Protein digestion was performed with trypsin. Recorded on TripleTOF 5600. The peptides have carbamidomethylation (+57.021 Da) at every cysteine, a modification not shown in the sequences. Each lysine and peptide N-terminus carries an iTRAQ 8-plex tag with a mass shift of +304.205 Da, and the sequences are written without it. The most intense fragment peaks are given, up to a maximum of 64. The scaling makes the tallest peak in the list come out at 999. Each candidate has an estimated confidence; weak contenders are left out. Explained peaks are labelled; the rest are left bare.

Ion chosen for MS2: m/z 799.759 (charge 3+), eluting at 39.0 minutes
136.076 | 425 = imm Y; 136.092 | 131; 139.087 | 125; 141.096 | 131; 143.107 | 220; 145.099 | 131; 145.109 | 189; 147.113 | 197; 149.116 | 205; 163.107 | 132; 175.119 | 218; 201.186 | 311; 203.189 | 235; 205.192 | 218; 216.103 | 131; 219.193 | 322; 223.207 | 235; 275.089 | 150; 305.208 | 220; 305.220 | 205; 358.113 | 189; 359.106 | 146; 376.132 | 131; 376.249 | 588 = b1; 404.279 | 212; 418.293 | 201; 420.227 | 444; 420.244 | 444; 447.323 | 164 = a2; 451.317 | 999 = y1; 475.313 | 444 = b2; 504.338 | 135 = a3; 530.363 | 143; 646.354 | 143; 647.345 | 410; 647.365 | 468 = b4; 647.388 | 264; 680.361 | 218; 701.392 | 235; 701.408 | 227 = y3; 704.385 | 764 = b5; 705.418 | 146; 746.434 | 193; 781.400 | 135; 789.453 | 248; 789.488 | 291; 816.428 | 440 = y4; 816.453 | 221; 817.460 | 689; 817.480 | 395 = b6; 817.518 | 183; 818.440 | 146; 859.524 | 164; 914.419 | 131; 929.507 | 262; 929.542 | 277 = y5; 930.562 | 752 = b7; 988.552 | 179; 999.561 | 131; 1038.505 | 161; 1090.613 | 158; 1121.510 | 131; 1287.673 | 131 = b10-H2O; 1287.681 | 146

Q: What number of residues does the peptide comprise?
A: Residue count: 16.

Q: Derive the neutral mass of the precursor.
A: A neutral mass of 2396.255 Da follows from (m/z − 1.00728) × 3.

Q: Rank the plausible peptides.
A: AVGDGILCNTYIDSYK
ID confidence: 99%
Runners-up: none

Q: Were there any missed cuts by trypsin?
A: Zero missed sites.

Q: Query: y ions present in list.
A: y1, y3, y4 and y5.

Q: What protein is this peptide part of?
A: Programmed cell death protein 4 (PDCD4, A0ABI7W1L7), residues 268 to 283.